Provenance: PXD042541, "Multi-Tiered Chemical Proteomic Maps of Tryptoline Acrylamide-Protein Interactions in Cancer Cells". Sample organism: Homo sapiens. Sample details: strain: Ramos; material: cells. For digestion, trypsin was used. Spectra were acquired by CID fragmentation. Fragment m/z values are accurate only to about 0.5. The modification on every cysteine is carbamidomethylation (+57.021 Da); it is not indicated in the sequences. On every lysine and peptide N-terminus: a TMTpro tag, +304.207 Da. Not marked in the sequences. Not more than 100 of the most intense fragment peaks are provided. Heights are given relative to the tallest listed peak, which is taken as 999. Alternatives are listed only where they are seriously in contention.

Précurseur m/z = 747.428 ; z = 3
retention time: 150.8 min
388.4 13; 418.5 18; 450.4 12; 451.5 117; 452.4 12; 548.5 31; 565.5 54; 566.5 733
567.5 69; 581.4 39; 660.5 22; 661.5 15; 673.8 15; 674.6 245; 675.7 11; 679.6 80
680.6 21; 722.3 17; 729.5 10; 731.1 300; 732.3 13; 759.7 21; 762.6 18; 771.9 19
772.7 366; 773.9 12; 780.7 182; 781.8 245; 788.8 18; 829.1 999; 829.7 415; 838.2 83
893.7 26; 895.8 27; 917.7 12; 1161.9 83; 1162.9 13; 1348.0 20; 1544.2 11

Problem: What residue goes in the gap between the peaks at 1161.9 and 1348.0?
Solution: Gap 186.1: tryptophan (W), residue mass 186.1.

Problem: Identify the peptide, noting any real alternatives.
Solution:
1. LSGLIEDEWITIDK	0.99

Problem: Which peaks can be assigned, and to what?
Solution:
418.5,b1
451.5,y1
452.4,y1 isotope
548.5,y2-H2O
566.5,y2
567.5,y2 isotope
581.4,b8++
674.6,b9++
679.6,y3
680.6,y3 isotope
731.1,b10++
772.7,b11-H2O++
780.7,y4
781.8,b11++
829.1,b12-H2O++
838.2,b12++
893.7,y5
895.8,b13++
917.7,b6
1161.9,b8
1162.9,b8 isotope
1348.0,b9

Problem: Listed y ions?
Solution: y1, y2, y3, y4 and y5.

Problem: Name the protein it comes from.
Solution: tRNA (guanosine(18)-2'-O)-methyltransferase TARBP1 (TARBP1, Q13395), residues 1366 to 1379.

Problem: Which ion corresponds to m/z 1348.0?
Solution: At m/z 1348.0: b9, corresponding to the first 9 residues (LSGLIEDEW), charge 1+.